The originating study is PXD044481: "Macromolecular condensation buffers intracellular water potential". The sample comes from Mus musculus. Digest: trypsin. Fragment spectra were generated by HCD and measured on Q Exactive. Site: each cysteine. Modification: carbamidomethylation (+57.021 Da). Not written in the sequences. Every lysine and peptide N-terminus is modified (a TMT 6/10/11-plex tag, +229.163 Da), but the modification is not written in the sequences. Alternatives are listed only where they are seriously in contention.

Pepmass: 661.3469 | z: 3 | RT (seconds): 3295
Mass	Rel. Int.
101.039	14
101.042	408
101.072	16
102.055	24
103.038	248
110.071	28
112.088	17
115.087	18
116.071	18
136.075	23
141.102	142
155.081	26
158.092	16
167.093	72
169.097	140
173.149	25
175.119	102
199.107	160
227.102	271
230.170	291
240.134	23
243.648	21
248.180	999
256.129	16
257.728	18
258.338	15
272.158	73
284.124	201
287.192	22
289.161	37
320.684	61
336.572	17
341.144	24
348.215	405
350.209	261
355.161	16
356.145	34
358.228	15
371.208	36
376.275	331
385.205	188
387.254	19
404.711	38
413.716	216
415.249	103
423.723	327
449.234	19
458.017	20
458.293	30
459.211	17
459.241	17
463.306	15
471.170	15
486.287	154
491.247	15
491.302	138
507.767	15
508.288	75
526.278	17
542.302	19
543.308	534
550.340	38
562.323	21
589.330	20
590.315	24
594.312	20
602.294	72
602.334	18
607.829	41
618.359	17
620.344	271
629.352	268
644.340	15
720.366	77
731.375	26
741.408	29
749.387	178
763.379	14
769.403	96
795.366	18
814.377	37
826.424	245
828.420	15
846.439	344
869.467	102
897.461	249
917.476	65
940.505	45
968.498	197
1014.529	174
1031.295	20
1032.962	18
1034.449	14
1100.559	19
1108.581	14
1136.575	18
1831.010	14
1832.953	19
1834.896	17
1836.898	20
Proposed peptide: GQAGPEGAAPAPEEDK (near certain)
Mods: only the fixed ones
Molecular formula: C79[13C]8H138N20[15N]2O30
Calculated monoisotopic mass: 1981.0158 Da
Mass error: +1.5 ppm
Bonds covered: 14 of 15
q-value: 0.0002
Protein: Hypoxia up-regulated protein 1 (Hyou1, Q9JKR6)
Precursor neutral mass: 1981.019 Da
Residues the ladder does not order: P5-E6
Peak annotations:
| m/z | ion |
|---|---|
| 101.07 | immonium Q |
| 102.06 | immonium E |
| 230.17 | cleaved tag |
| 240.13 | internal-AAP |
| 284.12 | internal-GPE |
| 287.19 | b1 |
| 341.14 | internal-GPEG |
| 355.16 | internal-AGPE |
| 356.15 | internal-PEE |
| 376.28 | y1 |
| 387.25 | a2 |
| 415.25 | b2 |
| 423.72 | y5++ |
| 458.29 | a3 |
| 459.24 | y6++ |
| 471.17 | internal-PEED |
| 486.29 | b3 |
| 491.30 | y2 |
| 507.77 | y7++ |
| 526.28 | b4-NH3 |
| 543.31 | b4 |
| 602.33 | y3-H2O |
| 620.34 | y3 |
| 720.37 | y12++ |
| 731.38 | y4-H2O |
| 741.41 | a6 |
| 749.39 | y4 |
| 769.40 | b6 |
| 826.42 | b7 |
| 846.44 | y5 |
| 869.47 | a8 |
| 897.46 | b8 |
| 917.48 | y6 |
| 940.51 | a9 |
| 968.50 | b9 |
| 1014.53 | y7 |